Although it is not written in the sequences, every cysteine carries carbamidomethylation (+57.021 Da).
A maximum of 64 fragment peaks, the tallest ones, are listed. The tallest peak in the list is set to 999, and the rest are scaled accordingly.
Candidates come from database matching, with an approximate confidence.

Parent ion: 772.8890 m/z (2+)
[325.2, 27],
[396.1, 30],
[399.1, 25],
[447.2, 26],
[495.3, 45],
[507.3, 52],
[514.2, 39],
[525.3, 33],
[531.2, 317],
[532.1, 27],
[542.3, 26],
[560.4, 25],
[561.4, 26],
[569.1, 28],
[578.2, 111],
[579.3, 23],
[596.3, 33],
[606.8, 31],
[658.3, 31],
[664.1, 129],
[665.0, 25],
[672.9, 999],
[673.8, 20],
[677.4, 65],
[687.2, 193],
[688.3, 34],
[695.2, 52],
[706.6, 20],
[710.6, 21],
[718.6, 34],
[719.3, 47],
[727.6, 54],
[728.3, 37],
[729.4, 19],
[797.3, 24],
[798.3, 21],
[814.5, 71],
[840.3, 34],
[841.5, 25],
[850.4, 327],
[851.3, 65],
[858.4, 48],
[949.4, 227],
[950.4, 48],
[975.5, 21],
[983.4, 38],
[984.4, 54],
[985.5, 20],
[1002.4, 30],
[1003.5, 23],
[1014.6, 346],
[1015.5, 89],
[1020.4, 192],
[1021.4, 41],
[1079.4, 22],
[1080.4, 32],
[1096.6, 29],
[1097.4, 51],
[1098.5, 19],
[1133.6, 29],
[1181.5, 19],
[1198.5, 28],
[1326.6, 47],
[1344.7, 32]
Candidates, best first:
1) SLPNLAVYRPGDEN | 99%
Modifications: none
Formula: C67H105N19O23
Calculated mass: 1543.7631 Da
Precursor error: +0.2 ppm
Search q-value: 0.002
Protein's organism: Mesomycoplasma hyopneumoniae
Observed mass: 1543.763 Da
Specificity: one end was not made by the enzyme
Fragment assignments: 672.9 = y12^2+, 1014.6 = b9, 850.4 = y7, 531.2 = y5, 949.4 = y8, 687.2 = y6, 1020.4 = y9, 664.1 = y12-H2O^2+, 578.2 = b6-H2O, 1015.5 = b9 13C, 851.3 = y7 13C, 677.4 = b7-H2O, 507.3 = b5-H2O, 695.2 = b7, 950.4 = y8 13C, 858.4 = b8, 1326.6 = y12-H2O, 1021.4 = y9 13C, 514.2 = y5-NH3, 688.3 = y6 13C, 596.3 = b6, 525.3 = b5, 1344.7 = y12, 1002.4 = y9-H2O, 1133.6 = y10, 532.1 = y5 13C

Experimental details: Species in the dataset: Mesomycoplasma hyopneumoniae 232 and Mycoplasma feriruminatoris. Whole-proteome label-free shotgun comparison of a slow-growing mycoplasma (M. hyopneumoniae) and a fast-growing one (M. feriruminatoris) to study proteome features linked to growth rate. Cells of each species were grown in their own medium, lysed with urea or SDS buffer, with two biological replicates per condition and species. The sample: strain: 232; material: cells; medium: Hayflick medium without glucose with 0.5% sodium pyruvate; time: 48 h growth. The peptides come from proteins digested with trypsin. MS2 spectra: CID, acquired on LTQ Orbitrap Velos. Fragments were measured at unit resolution, so match them within 0.5 m/z.